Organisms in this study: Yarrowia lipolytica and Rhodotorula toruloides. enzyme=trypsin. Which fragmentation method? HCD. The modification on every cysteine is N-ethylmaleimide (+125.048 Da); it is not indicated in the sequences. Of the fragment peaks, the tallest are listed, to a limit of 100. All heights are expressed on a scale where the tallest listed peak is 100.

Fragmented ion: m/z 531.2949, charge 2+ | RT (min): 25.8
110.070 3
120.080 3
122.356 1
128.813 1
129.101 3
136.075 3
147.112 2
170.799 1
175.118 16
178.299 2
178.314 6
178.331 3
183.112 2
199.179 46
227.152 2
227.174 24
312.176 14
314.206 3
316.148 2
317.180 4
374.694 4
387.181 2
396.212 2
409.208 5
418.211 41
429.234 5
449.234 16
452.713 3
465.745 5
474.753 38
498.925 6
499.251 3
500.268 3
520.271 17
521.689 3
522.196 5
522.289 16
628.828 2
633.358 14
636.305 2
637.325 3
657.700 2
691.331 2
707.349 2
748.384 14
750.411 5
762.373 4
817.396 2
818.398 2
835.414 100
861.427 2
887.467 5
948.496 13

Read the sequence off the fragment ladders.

Precursor neutral mass is 1060.575 Da (m/z 531.2949, charge state 2+).

From a start of water plus a proton (19.018), the y ions read from the C-terminal end:
y1 175.118: +156.100 = R
y2 312.176: +137.058 = H
y3 449.234: +137.058 = H
y4 520.271: +71.037 = A
y5 633.358: +113.087 = L/I
y6 748.384: +115.026 = D
y7 835.414: +87.030 = S
y8 948.496: +113.082 = L/I
Gap from the last y ion to MH+: 113.09 = L/I

Take a proton (1.007) as the start and read the b series from the N-terminus:
b2 227.174: +226.167 = maybe L/I + L/I
b3 314.206: +87.032 = S
b4 429.234: +115.028 = D
b 750.411: +321.177 = residues not identified by this step
b 887.467: +137.056 = H
Last b ion to MH+ minus water: 156.10 = R

The peptide comes out as ILSDLAHHR, calculated mass 1060.578 Da. Telling L from I takes more than these masses.

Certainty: almost certain, 99%
Assignments: 110.070 imm(H) | 175.118 y1 | 199.179 a2 | 227.174 b2 | 312.176 y2 | 314.206 b3 | 316.148 LSD internal | 317.180 y5^2 | 374.694 y6^2 | 409.208 y7-H2O^2 | 418.211 y7^2 | 429.234 b4 | 449.234 y3 | 465.745 y8-H2O^2 | 474.753 y8^2 | 520.271 y4 | 522.289 p-H2O^2 | 633.358 y5 | 748.384 y6 | 750.411 b7 | 817.396 y7-H2O | 835.414 y7 | 887.467 b8 | 948.496 y8